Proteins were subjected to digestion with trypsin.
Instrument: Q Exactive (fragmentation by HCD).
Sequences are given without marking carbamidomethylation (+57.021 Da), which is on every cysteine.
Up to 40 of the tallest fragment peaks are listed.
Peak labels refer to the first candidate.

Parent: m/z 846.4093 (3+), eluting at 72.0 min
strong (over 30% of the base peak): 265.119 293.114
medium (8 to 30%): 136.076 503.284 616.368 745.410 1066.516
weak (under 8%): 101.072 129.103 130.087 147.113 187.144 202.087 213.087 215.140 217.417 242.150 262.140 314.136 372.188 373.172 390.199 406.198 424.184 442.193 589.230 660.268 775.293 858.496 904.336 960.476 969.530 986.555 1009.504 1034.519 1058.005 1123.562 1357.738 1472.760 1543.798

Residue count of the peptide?
20 residues.

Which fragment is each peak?
m/z 147.113: y1 +K
m/z 262.140: y2 +D
m/z 390.199: y3 +Q
m/z 503.284: y4 +L
m/z 616.368: y5 +I
m/z 745.410: y6 +E
m/z 858.496: y7 +L
m/z 986.555: y8 +Q
m/z 1357.738: y10 +EK[+114.0429]
m/z 1472.760: y11 +D
m/z 1543.798: y12 +A
m/z 960.476: y15(2+) +TQM[+15.9949]
m/z 1066.516: y17(2+) +PD
m/z 293.114: b2 +YE
m/z 406.198: b3 +I
m/z 129.103: y1-H2O
m/z 130.087: y1-NH3
m/z 372.188: y3-H2O
m/z 373.172: y3-NH3
m/z 969.530: y8-NH3
m/z 1034.519: y17-CH4SO(2+)
m/z 1058.005: y17-NH3(2+)
m/z 265.119: a2
m/z 213.087: internal-PD
m/z 242.150: internal-QL
m/z 314.136: internal-PDT
m/z 442.193: internal-PDTQ
m/z 589.230: internal-PDTQM[+15.9949]
m/z 660.268: internal-PDTQM[+15.9949]A
m/z 101.072: Imm-Q
m/z 136.076: Imm-Y

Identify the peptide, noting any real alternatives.
YEIPDTQM[+15.9949]ADEK[+114.0429]QLEILQDK
Confidence: firm, 99%

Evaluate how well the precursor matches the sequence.
Theoretical m/z 846.4074; mass error +2.3 ppm.

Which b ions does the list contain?
b2 and b3.

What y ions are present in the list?
y1, y2, y3, y4, y5, y6, y7, y8, y10, y11, y12, y15 and y17.